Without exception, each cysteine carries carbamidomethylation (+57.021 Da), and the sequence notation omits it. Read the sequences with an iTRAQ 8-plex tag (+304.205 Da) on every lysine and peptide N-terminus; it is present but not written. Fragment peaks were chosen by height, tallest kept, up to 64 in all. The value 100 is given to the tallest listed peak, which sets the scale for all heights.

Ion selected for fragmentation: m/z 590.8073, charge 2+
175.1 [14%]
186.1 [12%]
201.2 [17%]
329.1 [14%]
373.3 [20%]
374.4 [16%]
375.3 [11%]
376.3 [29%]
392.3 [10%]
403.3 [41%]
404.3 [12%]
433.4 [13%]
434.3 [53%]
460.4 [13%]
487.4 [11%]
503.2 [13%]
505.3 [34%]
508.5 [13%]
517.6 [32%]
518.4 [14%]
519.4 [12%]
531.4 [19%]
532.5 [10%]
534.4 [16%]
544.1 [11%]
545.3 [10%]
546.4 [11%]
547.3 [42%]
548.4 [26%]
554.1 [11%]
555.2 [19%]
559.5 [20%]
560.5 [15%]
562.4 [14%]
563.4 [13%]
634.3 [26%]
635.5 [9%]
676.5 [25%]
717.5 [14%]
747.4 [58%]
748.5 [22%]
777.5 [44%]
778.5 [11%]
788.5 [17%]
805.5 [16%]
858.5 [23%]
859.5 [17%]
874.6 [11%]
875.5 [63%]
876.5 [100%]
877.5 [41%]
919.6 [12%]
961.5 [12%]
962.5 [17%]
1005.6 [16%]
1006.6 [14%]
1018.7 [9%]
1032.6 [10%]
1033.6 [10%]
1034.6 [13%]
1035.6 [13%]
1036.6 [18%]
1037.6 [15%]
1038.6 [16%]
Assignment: EIEENSR
ID confidence: 98%
Chemical formula: C41[13C]7H81N14[15N]O19 | Calculated mass: 1179.6038 Da | Intensity explained: 26% | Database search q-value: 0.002 | Measured neutral mass: 1179.600 Da
Fragment assignments: 175.1 -> y1, 376.3 -> y3, 505.3 -> y4, 634.3 -> y5, 747.4 -> y6, 434.3 -> b1, 547.3 -> b2, 676.5 -> b3, 805.5 -> b4, 919.6 -> b5, 635.5 -> y5 isotope, 748.5 -> y6 isotope

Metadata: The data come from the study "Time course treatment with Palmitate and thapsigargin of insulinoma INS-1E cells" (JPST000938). The specimen is from Rattus rattus. The sample: material: INS-1E insulinoma cells; strain: INS-1E. For digestion, trypsin was used. Fragmentation: CID; instrument: LTQ Orbitrap Velos. MS2 resolution: low (0.5 m/z tolerance).